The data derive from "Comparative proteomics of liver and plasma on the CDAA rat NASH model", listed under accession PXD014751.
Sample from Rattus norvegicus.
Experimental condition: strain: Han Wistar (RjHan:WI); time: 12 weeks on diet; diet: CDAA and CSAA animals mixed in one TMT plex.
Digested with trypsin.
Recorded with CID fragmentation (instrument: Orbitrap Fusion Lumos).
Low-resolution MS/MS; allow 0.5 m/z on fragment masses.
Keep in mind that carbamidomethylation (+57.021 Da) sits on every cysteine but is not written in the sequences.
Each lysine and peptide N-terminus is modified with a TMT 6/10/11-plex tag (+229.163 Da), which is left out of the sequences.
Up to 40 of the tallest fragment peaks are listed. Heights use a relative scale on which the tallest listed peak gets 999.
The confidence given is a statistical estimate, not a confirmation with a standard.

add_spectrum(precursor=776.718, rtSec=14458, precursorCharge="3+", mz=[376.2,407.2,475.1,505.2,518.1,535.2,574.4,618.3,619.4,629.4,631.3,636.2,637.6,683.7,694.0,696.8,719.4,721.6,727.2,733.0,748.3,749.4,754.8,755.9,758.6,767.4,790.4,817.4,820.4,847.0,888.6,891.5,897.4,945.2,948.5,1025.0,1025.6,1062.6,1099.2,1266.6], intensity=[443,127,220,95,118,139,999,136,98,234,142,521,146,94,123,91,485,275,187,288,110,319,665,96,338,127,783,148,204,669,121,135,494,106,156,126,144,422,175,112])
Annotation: 407.2 is y3; 535.2 is y4; 636.2 is y5; 749.4 is y6; 820.4 is y7; 891.5 is y8; 1266.6 is y11; 817.4 is b5; 948.5 is b6; 1062.6 is b7; 719.4 is b10++; 754.8 is b11++; 790.4 is b12++; 847.0 is b13++; 897.4 is b14++; 1025.6 is b16++; 1099.2 is b17++; 518.1 is y4-NH3; 618.3 is y5-H2O; 888.6 is b14-H2O++
Interpretation: LLTMEMNPDYAAITQQM[Oxidation]L 99%
Modifications: oxidation on M17 | Formula: C98[13C]4H167N22[15N]O32S3 | Monoisotopic mass: 2327.1414 Da | Share of listed intensity explained: 58% | Protein match: Catechol O-methyltransferase (Comt, P22734) | Organism: Rattus norvegicus | Neutral mass: 2327.132 Da | Termini: one end was not made by the enzyme